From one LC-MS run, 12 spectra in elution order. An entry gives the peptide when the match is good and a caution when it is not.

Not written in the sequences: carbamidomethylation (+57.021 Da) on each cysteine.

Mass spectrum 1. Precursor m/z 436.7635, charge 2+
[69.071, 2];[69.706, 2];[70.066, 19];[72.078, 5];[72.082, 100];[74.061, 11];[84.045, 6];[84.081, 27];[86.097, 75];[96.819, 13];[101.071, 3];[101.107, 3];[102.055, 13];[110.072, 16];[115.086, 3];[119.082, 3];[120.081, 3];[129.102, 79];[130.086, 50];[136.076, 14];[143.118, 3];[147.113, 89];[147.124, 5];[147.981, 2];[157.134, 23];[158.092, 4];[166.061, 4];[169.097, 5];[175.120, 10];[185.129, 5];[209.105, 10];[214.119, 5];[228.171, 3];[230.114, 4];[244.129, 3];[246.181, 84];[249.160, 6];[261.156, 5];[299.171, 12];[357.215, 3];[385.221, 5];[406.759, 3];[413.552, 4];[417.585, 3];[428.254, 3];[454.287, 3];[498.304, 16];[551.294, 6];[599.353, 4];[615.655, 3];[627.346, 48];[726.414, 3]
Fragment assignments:
72.08,imm(V)
84.08,imm(K-NH3)
86.10,imm(L/I)
101.11,a_1
129.10,y_1-H2O
130.09,y_1-NH3
147.11,y_1
214.12,internal VN
228.17,y_2-H2O
244.13,b_2
246.18,y_2
357.22,b_3
428.25,prec-NH3^2
599.35,a_6
627.35,b_6
726.41,b_7
Putative peptide: KN(deam)IGVNVK
Assignment confidence: 0.55
Runners-up: RVEIEVK - 0.05

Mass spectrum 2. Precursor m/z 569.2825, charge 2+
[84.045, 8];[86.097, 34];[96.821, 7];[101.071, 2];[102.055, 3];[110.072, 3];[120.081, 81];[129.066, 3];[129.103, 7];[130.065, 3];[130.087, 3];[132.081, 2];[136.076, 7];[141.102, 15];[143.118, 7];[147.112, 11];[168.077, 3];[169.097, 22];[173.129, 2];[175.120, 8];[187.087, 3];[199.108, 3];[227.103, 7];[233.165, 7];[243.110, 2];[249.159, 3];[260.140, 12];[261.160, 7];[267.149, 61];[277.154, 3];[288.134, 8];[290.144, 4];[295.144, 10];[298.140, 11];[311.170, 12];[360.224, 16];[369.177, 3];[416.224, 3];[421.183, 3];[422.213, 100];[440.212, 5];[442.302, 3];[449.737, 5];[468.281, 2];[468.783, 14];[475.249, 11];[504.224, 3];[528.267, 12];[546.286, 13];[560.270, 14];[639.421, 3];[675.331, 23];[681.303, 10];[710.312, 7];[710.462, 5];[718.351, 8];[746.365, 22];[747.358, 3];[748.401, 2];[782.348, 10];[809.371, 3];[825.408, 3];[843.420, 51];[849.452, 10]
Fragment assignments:
84.05,imm(E-H2O)
102.06,imm(E)
120.08,imm(F)
129.10,y_1-H2O
130.09,y_1-NH3
141.10,internal PA-CO
147.11,y_1
169.10,internal PA
267.15,a_2
295.14,b_2
298.14,internal PAE
360.22,y_4
369.18,internal PAEA
422.21,y_9^2
475.25,y_5
546.29,y_6
560.27,prec-H2O^2
675.33,y_7
746.37,y_8
825.41,y_9-H2O
843.42,y_9
Putative peptide: FFPAEAN(deam)GGVK
Assignment confidence: 0.99

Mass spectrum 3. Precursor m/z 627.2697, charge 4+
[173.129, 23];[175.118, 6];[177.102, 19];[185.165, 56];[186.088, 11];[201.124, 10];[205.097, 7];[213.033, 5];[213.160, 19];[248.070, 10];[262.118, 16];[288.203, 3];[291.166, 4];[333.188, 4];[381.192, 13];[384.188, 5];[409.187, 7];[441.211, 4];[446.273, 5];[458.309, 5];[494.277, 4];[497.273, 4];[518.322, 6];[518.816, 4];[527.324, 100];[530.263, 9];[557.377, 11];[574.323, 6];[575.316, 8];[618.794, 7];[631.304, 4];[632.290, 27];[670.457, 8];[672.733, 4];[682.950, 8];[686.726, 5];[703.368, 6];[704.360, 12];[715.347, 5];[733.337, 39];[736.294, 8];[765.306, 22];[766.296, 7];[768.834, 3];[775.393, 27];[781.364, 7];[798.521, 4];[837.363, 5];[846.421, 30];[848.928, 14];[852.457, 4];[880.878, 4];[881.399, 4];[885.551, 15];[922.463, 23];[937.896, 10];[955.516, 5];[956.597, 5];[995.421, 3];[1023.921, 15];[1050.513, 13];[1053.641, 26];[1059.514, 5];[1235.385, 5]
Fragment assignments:
175.12,y_1
185.17,a_2
213.16,b_2
333.19,y_3
446.27,y_4
530.26,y_9^2
575.32,y_5
631.30,y_11^2
682.95,y_19^3
704.36,y_6
736.29,y_20^3
765.31,y_21^3
768.83,y_13^2
775.39,y_7
837.36,y_14^2
880.88,y_15^2
922.46,y_8
937.90,y_17^2
995.42,y_18^2
1023.92,y_19^2
1059.51,y_9
Putative peptide: VLSCGN(deam)GGSHCDAMHFAEELTGR
Assignment confidence: 0.98

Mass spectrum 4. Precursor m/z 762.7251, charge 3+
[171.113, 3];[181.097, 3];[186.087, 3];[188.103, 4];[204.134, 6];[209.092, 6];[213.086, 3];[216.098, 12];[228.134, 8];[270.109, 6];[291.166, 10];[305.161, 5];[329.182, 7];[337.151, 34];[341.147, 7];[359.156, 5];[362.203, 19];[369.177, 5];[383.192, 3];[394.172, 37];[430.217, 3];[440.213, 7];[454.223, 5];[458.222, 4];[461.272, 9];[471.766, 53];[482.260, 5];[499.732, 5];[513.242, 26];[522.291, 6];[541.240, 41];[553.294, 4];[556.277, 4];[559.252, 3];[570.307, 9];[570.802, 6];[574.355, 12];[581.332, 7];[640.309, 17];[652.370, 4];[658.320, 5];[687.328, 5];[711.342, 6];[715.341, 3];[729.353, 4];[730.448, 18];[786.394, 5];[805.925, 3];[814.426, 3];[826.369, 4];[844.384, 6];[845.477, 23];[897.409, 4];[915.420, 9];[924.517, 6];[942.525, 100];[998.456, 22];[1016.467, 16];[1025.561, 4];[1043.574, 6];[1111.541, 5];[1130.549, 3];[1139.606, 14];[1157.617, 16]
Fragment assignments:
171.11,internal VA
186.09,internal QG
188.10,internal NT-CO
204.13,y_2
209.09,b_2-H2O
213.09,internal PN(deam)
216.10,internal NT
228.13,internal IN
270.11,internal PN(deam)G
291.17,y_3
329.18,internal TIN
337.15,b_3-H2O
359.16,internal ADAT
362.20,y_4
369.18,internal PN(deam)GV
394.17,b_4-H2O
461.27,y_5
471.77,y_10^2
482.26,internal PN(deam)GVL
522.29,y_11^2
541.24,b_5-H2O
559.25,b_5
570.31,y_12-H2O^2
570.80,y_12-NH3^2
574.36,y_6
581.33,internal PN(deam)GVLV
640.31,b_6-H2O
658.32,b_6
711.34,b_7-H2O
729.35,b_7
730.45,y_8
805.93,y_17-H2O^2
826.37,b_8-H2O
844.38,b_8
845.48,y_9
897.41,b_9-H2O
915.42,b_9
924.52,y_10-H2O
942.53,y_10
998.46,b_10-H2O
1016.47,b_10
1025.56,y_11-H2O
1043.57,y_11
1111.54,b_11-H2O
1139.61,y_12-H2O
1157.62,y_12
Putative peptide: EPQGFVADATINTPN(deam)GVLVASGK
Assignment confidence: 0.99

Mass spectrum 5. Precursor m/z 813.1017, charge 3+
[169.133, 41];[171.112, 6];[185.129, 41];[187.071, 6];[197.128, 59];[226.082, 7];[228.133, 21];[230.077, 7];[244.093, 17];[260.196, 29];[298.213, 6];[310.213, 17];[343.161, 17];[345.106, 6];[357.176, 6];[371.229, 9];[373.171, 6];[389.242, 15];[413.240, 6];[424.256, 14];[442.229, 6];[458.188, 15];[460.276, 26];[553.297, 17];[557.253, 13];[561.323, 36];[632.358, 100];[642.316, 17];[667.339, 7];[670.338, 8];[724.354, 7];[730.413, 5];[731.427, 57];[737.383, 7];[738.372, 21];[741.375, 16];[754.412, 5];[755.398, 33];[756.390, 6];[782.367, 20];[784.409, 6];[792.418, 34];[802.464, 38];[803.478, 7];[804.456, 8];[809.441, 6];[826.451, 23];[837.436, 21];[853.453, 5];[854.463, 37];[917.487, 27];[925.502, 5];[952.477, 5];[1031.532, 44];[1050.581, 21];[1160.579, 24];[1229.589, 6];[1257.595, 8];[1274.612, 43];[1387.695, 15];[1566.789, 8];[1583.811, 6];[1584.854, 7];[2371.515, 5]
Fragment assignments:
169.13,internal VP-CO
171.11,internal AV
185.13,b_2
187.07,internal DA
197.13,internal VP
226.08,internal NE-H2O
228.13,internal NI
230.08,internal N(deam)N
244.09,internal NE
260.20,y_2
298.21,b_3
310.21,internal IVP
343.16,internal N(deam)NI
345.11,internal DN(deam)N
357.18,internal INE
371.23,y_3-H2O
373.17,internal ATAE
389.24,y_3
413.24,b_4
424.26,internal NIVP
442.23,internal N(deam)NIV
458.19,internal LDN(deam)N
460.28,y_4
553.30,internal PVINE
561.32,y_5
632.36,y_6
642.32,b_6
667.34,internal PVINEN
731.43,y_7
737.38,b_7-H2O
738.37,b_7-NH3
755.40,b_7
792.42,y_15^2
802.46,y_8
837.44,b_8-NH3
854.46,b_8
917.49,y_9
1031.53,y_10
1050.58,b_10
1160.58,y_11
1257.60,y_12-NH3
1274.61,y_12
1387.70,y_13
1566.79,y_15-NH3
1583.81,y_15
Putative peptide: ALLDN(deam)NIVPVINENDAVATAEIK
Assignment confidence: 0.50
Runners-up: ALLDNN(deam)IVPVINENDAVATAEIK - 0.45

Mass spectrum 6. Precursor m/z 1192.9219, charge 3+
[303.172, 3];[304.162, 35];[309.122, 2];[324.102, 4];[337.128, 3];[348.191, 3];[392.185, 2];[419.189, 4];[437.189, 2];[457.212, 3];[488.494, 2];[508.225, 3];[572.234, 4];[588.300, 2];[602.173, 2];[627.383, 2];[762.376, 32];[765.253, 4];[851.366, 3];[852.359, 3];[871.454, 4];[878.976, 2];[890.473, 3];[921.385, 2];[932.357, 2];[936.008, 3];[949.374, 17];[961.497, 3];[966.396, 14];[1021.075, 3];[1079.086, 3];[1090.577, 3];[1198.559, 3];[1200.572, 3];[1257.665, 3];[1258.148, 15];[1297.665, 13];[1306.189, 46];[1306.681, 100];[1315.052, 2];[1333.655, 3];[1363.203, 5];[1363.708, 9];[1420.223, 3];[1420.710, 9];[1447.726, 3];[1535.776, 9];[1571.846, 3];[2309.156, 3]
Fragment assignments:
304.16,y_2
324.10,internal YC
348.19,b_3
419.19,y_3
437.19,internal LYC
457.21,internal PPFD
508.23,b_4
572.23,internal PPFDN(deam)
762.38,y_6
852.36,b_7
878.98,y_15^2
890.47,y_7
949.37,b_8-NH3
961.50,y_8
966.40,b_8
1257.67,y_22^2
1297.67,y_23-NH3^2
1306.19,y_23^2
1306.68,y_23^2 13C
1363.20,y_24^2
1363.71,y_24^2 13C
1420.22,y_25^2
1447.73,b_26-H2O^2
1571.85,y_13
Putative peptide: ALYCTENNPPFDN(deam)GLLNAQLLQQAKPFVDER
Assignment confidence: 0.50
Runners-up: ALYCTENNPPFDNGLLN(deam)AQLLQQAKPFVDER - 0.30

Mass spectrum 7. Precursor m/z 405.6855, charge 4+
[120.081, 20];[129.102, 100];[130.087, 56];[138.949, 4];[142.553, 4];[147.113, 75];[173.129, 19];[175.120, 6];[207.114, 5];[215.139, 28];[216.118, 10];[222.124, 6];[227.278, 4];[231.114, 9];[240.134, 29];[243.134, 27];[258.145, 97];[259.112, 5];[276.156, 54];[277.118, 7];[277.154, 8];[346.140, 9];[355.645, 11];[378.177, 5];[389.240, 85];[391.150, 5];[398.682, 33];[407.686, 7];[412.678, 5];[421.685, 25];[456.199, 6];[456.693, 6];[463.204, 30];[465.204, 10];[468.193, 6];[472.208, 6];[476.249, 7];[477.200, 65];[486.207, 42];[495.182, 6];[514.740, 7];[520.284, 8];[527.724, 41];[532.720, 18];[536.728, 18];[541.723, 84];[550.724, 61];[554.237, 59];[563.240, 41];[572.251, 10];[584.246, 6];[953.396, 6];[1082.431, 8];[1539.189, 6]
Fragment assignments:
120.08,imm(F)
129.10,y_1-H2O
130.09,y_1-NH3
147.11,y_1
258.15,y_2-H2O
259.11,b_2-H2O
276.16,y_2
277.12,b_2
346.14,b_3-H2O
389.24,y_3
456.20,y_7-H2O^2
456.69,y_7-NH3^2
465.20,y_7^2
514.74,y_8^2
520.28,y_4
563.24,y_9-H2O^2
572.25,y_9^2
953.40,b_8-H2O
1082.43,b_9-H2O
Putative peptide: EFSIDVLEEMLEK with a calcium ion in place of two protons (+37.947 Da); the site is not settled
Assignment confidence: 0.90

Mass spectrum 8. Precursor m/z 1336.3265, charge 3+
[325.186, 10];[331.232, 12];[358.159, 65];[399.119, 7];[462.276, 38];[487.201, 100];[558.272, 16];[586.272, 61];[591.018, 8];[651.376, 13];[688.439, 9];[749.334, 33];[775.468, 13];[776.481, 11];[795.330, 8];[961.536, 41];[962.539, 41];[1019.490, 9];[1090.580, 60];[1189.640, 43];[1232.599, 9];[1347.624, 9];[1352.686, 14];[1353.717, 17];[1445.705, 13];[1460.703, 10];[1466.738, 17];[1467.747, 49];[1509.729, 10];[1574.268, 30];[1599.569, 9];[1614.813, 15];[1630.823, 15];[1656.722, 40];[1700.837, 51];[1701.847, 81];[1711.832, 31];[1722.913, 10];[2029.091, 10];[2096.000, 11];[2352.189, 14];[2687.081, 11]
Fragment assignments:
325.19,internal PNI
331.23,y_3
358.16,b_3
462.28,y_4
487.20,b_4
558.27,a_5
586.27,b_5
651.38,internal PNILNV
688.44,y_6
749.33,b_6
775.47,y_7
961.54,y_9
962.54,y_9 13C
1090.58,y_10
1189.64,y_11
1352.69,y_12
1466.74,y_13
1656.72,b_15
1700.84,y_15
1701.85,y_15 13C
Putative peptide: DIEEVYLN(deam)GDLEHGAPNILNVSFNYVEGESLIMALK
Assignment confidence: 0.70
Runners-up: DIEEVYLNGDLEHGAPNILNVSFN(deam)YVEGESLIMALK - 0.10

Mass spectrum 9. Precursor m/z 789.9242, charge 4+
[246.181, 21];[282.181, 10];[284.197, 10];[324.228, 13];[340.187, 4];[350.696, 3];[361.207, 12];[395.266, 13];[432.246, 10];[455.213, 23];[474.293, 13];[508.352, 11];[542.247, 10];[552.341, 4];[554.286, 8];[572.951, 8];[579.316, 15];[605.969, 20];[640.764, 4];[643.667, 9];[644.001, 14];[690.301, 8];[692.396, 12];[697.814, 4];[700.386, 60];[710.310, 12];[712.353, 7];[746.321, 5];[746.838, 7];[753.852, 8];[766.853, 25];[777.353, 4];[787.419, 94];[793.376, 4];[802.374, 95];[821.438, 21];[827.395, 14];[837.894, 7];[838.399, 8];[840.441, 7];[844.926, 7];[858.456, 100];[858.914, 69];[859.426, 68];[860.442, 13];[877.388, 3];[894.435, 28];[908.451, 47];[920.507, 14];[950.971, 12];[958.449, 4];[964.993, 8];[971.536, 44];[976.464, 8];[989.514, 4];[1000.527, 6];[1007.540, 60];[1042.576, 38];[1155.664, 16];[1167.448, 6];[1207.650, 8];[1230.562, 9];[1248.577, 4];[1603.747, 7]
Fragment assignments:
246.18,y_2
282.18,b_3
284.20,internal AIV
324.23,internal LPI
340.19,internal PEL
350.70,y_6^2
361.21,y_3
395.27,b_4
455.21,internal PELD
474.29,y_4
508.35,b_5
552.34,internal PILLD
700.39,y_6
766.85,b_14^2
787.42,y_7
793.38,b_15-H2O^2
802.37,b_15^2
840.44,y_8-H2O
858.46,y_8
858.91,b_16^2
894.44,b_17^2
950.97,b_18^2
971.54,y_9
1042.58,y_10
1155.66,y_11
1603.75,b_15
Putative peptide: ALPILLDCDPGHDDAIAIVLALASPELDVK isolated at M+2
Assignment confidence: 0.99

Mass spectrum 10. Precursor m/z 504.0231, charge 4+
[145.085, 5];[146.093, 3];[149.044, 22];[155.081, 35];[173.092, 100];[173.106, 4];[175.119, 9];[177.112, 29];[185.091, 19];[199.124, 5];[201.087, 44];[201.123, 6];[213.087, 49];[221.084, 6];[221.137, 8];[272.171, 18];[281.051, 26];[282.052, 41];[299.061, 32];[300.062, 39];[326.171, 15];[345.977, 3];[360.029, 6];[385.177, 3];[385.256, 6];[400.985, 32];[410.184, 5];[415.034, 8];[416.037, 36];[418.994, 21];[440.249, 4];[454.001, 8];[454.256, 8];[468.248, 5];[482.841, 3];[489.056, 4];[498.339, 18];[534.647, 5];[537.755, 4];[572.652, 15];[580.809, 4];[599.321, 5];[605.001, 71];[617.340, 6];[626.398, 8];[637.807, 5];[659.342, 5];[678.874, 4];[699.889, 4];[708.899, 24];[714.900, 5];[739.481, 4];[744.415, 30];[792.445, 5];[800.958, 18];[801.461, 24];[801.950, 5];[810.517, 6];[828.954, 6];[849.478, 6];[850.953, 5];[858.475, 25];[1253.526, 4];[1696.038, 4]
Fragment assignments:
173.09,a_2
175.12,y_1
201.09,b_2
272.17,y_2
326.17,internal PDI
385.26,y_3
454.00,y_17^4
454.26,y_17^4 13C
468.25,internal PDIAA
498.34,y_4
626.40,y_5
699.89,y_13-H2O^2
708.90,y_13^2
739.48,y_6
744.42,y_14^2
792.45,y_15-NH3^2
800.96,y_15^2
801.46,y_15^2 13C
810.52,y_7
858.48,y_16^2
Putative peptide: AEPDIAALAELAALQLLPR, carrying a calcium ion in place of two protons (+37.947 Da) at an undetermined site
Assignment confidence: 0.90

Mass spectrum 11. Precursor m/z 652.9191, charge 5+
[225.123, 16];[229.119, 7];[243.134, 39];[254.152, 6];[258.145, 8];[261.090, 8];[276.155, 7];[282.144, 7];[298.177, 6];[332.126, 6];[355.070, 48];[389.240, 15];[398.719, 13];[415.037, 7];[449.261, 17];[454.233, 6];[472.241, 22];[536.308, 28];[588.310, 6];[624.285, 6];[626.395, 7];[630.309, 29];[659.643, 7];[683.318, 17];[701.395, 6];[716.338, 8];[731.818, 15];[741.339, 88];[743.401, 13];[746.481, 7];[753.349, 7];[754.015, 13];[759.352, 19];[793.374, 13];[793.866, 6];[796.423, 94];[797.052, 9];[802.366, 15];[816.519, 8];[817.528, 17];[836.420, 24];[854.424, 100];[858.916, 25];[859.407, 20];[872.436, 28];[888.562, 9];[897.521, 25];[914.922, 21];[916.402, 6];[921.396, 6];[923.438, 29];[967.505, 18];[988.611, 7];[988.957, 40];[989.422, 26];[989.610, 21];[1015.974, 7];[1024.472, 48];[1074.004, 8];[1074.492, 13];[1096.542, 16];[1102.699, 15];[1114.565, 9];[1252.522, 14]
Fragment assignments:
225.12,b_2-H2O
229.12,internal DL
243.13,b_2
258.15,y_2-H2O
261.09,internal ME
276.16,y_2
282.14,b_3-H2O
332.13,internal AME
389.24,y_3
398.72,y_6^2
472.24,internal KDDL
536.31,y_4
624.29,y_10^2
741.34,b_7-H2O
759.35,b_7
793.37,y_13-H2O^2
793.87,y_13-NH3^2
796.42,y_6
802.37,y_13^2
854.42,b_8-H2O
858.92,y_14^2
872.44,b_8
914.92,y_15-NH3^2
923.44,y_15^2
967.51,b_9-H2O
988.96,y_16^2
1024.47,y_17^2
1074.00,y_18^2
1096.54,b_10-H2O
1114.57,b_10
Putative peptide: ELGTKDDLLEVAMELENIALNDPYFIEK, carrying a potassium ion in place of a proton (+37.956 Da) at an undetermined site
Assignment confidence: 0.90

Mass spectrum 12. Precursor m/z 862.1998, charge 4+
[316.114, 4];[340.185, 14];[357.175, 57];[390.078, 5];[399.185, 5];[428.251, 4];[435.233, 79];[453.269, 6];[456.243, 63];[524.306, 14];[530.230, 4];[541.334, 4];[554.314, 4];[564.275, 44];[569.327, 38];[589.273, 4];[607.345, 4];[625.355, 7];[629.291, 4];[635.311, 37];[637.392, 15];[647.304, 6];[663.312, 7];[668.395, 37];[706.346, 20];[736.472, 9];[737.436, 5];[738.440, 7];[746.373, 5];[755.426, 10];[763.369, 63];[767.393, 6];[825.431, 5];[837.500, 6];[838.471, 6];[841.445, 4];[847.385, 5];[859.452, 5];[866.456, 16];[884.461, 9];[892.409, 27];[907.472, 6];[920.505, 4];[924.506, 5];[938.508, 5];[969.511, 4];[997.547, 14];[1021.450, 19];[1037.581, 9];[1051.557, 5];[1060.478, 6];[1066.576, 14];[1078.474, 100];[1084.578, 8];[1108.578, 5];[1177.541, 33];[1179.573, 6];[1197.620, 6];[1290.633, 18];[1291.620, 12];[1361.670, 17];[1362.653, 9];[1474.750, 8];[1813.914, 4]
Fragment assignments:
316.11,internal GEE
340.19,internal PEL
357.18,b_3
399.19,internal EATP
428.25,a_4
435.23,y_3
453.27,internal PELL
456.24,b_4
524.31,internal PELLA
541.33,a_5
564.28,y_4
569.33,b_5
589.27,y_11^2
635.31,y_5
637.39,internal PELLAL
668.40,b_6
706.35,y_6
755.43,b_7
763.37,y_7
866.46,b_8-H2O
884.46,b_8
892.41,y_8
907.47,y_17^2
997.55,b_9
1021.45,y_9
1060.48,y_10-H2O
1066.58,b_10-H2O
1078.47,y_10
1084.58,b_10
1177.54,y_11
1290.63,y_12
1361.67,y_13
1474.75,y_14
1813.91,y_17
Putative peptide: DIQVLVSELSM(ox)VEATPELLALVGEEGAAEPYR isolated at M+1
Assignment confidence: 0.90

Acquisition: The sample was obtained from Escherichia coli. Experimental condition: strain: K-12; material: cell pellet; medium: M9 minimal medium with glucose. Protein cleavage by trypsin. Peptides were fragmented with HCD and the spectra were recorded on Q Exactive Plus.